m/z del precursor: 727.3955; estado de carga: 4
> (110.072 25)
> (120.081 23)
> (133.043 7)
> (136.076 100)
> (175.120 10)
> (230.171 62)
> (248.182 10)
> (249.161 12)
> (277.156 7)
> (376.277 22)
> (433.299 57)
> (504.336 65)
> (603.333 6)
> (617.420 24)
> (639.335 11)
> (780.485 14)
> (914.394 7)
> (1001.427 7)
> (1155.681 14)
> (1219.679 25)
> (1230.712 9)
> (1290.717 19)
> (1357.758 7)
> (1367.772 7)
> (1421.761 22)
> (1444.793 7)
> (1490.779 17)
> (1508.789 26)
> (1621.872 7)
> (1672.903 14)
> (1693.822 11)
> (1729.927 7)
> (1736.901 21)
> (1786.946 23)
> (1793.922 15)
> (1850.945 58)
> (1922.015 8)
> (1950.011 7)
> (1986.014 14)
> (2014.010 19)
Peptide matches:
* (tmt)-IM(ox)K(tmt)GEADAMSLDGGYLYIAGK(tmt)	0.99
PTMs: a TMT 6/10/11-plex tag on the N-terminus, oxidation on M2, a TMT 6/10/11-plex tag on K3 and a TMT 6/10/11-plex tag on K21
Chemical formula: C121[13C]12H215N26[15N]3O38S2
Precursor error: -0.3 ppm
Bond coverage: 14 of 20
Source protein: Serotransferrin (TF, Q29443)
Position in protein: 403-423
Peak identities: 136.076 = imm. Y; 230.171 = whole tag; 249.161 = int YL-CO; 277.156 = int YL; 376.277 = y1; 433.299 = y2; 504.336 = y3; 617.420 = y4; 780.485 = y5; 1155.681 = b7-CH4SO; 1219.679 = b7; 1290.717 = b8; 1357.758 = b9-CH4SO; 1421.761 = b9; 1444.793 = b10-CH4SO; 1490.779 = b10-H2O; 1508.789 = b10; 1621.872 = b11; 1672.903 = b12-CH4SO; 1729.927 = b13-CH4SO; 1736.901 = b12; 1786.946 = b14-CH4SO; 1793.922 = b13; 1850.945 = b14; 1950.011 = b15-CH4SO; 1986.014 = a15; 2014.010 = b15

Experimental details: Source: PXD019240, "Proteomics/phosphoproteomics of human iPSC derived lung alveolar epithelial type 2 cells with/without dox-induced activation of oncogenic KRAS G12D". This sample is of Homo sapiens origin. Conditions of this sample: strain: iPSC line with NKX2-1 GFP and SFTPC tdTomato reporters; material: iPSC-derived alveolar epithelial type 2 cells; genotype: doxycycline-inducible KRAS G12D in AAVS1; extract: whole proteome; tmt mix: doxycycline vs vehicle. Protease: trypsin. The instrument used was Q Exactive HF-X. Charge deconvolution was applied to those fragments whose charge was readable.